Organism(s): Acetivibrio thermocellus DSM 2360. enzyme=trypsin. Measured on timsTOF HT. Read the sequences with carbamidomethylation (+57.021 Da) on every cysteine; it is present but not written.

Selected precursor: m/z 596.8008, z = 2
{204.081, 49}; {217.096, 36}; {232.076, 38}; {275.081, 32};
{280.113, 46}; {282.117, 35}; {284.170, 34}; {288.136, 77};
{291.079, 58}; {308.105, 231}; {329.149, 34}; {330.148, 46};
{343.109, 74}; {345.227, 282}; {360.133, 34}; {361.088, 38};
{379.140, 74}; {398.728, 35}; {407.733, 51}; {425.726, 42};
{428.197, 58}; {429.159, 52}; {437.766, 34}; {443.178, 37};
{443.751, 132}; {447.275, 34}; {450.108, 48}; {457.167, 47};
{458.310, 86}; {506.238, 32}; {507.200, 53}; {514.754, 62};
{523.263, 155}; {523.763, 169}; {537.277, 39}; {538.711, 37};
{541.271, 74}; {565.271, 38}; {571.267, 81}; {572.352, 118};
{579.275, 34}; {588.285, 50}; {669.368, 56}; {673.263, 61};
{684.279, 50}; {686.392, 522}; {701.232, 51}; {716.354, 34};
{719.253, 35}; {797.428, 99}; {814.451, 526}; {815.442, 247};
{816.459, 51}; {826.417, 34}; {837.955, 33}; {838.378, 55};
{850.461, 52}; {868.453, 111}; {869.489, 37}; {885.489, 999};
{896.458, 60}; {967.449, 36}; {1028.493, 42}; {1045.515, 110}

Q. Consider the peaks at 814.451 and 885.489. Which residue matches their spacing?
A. The residue mass of alanine (A) is 71.037, which matches the gap of 71.038.

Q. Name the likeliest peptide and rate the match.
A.
#1 FCAQNNIAVR | 99%

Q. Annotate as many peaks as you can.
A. 204.081: internal CA-CO; 232.076: internal CA; 280.113: a2; 308.105: b2; 345.227: y3; 360.133: internal CAQ; 379.140: b3; 407.733: y7²⁺; 458.310: y4; 507.200: b4; 514.754: y9-NH3²⁺; 523.263: y9²⁺; 523.763: y9²⁺ isotope; 572.352: y5; 588.285: precursor-NH3²⁺; 669.368: y6-NH3; 686.392: y6; 797.428: y7-NH3; 814.451: y7; 868.453: y8-NH3; 885.489: y8; 1028.493: y9-NH3; 1045.515: y9

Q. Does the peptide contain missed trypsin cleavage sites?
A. No missed cleavages.